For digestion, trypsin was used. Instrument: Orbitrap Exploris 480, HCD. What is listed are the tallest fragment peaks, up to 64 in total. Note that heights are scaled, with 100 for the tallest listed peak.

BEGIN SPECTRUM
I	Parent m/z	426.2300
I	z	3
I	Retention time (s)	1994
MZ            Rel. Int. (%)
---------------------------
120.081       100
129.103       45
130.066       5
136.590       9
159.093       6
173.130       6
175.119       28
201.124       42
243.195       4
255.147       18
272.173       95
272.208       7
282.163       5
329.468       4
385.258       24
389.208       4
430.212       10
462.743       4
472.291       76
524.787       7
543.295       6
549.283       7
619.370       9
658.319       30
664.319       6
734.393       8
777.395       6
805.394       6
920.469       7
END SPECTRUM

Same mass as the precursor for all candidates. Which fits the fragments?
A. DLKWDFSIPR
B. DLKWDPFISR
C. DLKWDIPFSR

A: DLKWDFSIPR.

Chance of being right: 0.99
Fragment matches: 120.081 immonium F, 136.590 y2 2+, 159.093 immonium W, 175.119 y1, 201.124 a2, 255.147 y2-NH3, 272.173 y2, 385.258 y3, 430.212 internal-KWD, 472.291 y4, 524.787 y8 2+, 543.295 b4, 658.319 b5, 734.393 y6, 777.395 a6, 805.394 b6, 920.469 y7